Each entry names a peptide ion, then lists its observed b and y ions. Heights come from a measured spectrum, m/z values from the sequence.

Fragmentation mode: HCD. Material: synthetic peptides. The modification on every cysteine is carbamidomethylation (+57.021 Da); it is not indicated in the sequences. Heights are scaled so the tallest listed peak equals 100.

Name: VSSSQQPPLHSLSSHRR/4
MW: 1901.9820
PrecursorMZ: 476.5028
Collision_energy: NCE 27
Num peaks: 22
175.1190 2 y1
187.1077 8 b2
274.1397 1 b3
327.1775 1 y8³⁺
397.2231 2 y10³⁺
421.7332 1 y7²⁺
429.5741 11 y11³⁺
472.2603 1 y12³⁺
489.2303 1 b5
490.2627 2 y8²⁺
514.9465 1 y13³⁺
543.9571 4 y14³⁺
546.8047 1 y9²⁺
572.9678 4 y15³⁺
595.3311 9 y10²⁺
601.9785 5 y16³⁺
617.2889 1 b6
643.8574 100 y11²⁺
707.8867 20 y12²⁺
771.9160 5 y13²⁺
815.4321 4 y14²⁺
858.9481 1 y15²⁺

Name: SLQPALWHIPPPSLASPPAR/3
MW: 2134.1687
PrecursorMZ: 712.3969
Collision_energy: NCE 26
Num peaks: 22
175.1190 4 y1
201.1234 21 b2
329.1819 18 b3
440.2616 13 y4
496.7798 17 y10²⁺
527.2936 12 y5
545.3062 50 y11²⁺
572.3191 2 b10²⁺
598.3307 13 y6
610.3559 5 b6
620.8455 4 b11²⁺
670.3777 2 y13²⁺
711.4148 4 y7
712.8879 100 b13²⁺
763.4174 5 y14²⁺
798.4468 8 y8
895.4996 16 y9
904.0043 63 y17²⁺
933.4941 5 b8
992.5524 9 y10
1046.5781 11 b9
1089.6051 51 y11

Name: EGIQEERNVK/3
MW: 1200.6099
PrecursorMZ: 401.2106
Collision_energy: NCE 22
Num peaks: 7
147.1128 8 y1
323.1876 15 y5²⁺
387.7089 100 y6²⁺
451.7382 79 y7²⁺
508.2802 15 y8²⁺
528.2595 4 b9²⁺
536.7909 10 y9²⁺

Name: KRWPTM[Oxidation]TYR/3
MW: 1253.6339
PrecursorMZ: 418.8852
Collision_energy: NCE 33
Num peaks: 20
143.1053 1 b2²⁺
169.5948 1 y2²⁺
175.1190 40 y1
220.1186 3 y3²⁺
236.1450 2 b3²⁺
284.6714 11 b4²⁺
285.2033 14 b2
335.1952 6 b5²⁺
338.1823 64 y2
392.6866 7 y6²⁺
408.7129 2 b6²⁺
439.2299 100 y3
471.2827 11 b3
485.7262 2 y7²⁺
540.7684 1 b8²⁺
563.7767 30 y8²⁺
568.3354 2 b4
586.2654 44 y4
687.3130 18 y5
784.3658 7 y6

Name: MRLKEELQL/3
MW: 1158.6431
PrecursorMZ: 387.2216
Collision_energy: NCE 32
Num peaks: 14
132.1019 82 y1
288.1489 24 b2
329.6889 10 b5²⁺
373.2445 7 y3
380.2160 19 y6²⁺
394.2102 23 b6²⁺
401.2329 17 b3
436.7580 100 y7²⁺
450.7522 17 b7²⁺
514.7815 7 b8²⁺
529.3279 21 b4
658.3705 15 b5
759.4247 11 y6
787.4131 34 b6

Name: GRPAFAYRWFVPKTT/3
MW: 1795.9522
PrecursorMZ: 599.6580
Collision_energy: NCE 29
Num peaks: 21
120.0655 8 y1
175.1077 1 y3²⁺
214.1299 9 b2
221.1132 25 y2
300.6663 1 b6²⁺
349.2082 2 y3
382.2197 1 b4
446.2609 12 y4
460.2485 5 b8²⁺
529.2881 2 b5
553.2881 3 b9²⁺
600.3253 31 b6
626.8223 22 b10²⁺
676.3566 100 b11²⁺
724.8829 3 b12²⁺
763.3886 1 b7
788.9304 90 b13²⁺
792.4221 2 y13²⁺
839.4543 1 b14²⁺
878.4771 1 y7
1252.6375 1 b10